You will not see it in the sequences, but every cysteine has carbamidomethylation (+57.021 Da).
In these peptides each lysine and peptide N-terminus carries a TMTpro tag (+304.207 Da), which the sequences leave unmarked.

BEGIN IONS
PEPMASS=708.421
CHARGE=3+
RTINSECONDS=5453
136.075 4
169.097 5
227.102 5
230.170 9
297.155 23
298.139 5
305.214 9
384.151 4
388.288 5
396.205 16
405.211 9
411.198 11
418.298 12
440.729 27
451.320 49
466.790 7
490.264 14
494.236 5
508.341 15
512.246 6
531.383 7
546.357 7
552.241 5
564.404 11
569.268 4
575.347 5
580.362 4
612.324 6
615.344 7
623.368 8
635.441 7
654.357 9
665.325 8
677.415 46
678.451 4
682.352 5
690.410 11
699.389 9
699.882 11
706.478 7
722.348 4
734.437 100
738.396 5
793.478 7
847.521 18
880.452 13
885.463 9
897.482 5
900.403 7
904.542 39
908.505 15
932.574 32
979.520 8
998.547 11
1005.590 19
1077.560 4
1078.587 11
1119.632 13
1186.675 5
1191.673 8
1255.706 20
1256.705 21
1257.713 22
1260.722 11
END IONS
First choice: QAASM[Oxidation]AVVIPEAALK
Assignment confidence: 0.90
Modifications: oxidation on M5 | Chemical formula: C82[13C]14H165N19[15N]4O27S | Matched intensity: 20% | Protein's organism: Homo sapiens | Neutral mass: 2122.241 Da
Marked peaks:
whole tag: 305.214
y1: 451.320
y6(2+): 466.790
y2: 564.404
b3: 575.347
y3: 635.441
y4: 706.478
b6: 880.452
y6: 932.574
b7: 979.520
b8: 1078.587
b9: 1191.673

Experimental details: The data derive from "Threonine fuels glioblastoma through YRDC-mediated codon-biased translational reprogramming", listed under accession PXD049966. The biological source of the sample is Homo sapiens. Sample conditions: strain: GSC456; material: glioblastoma stem cells; health: glioblastoma; fraction: 04. Digestion protease: trypsin. Instrument used: Orbitrap Fusion Lumos. Fragmentation used: HCD.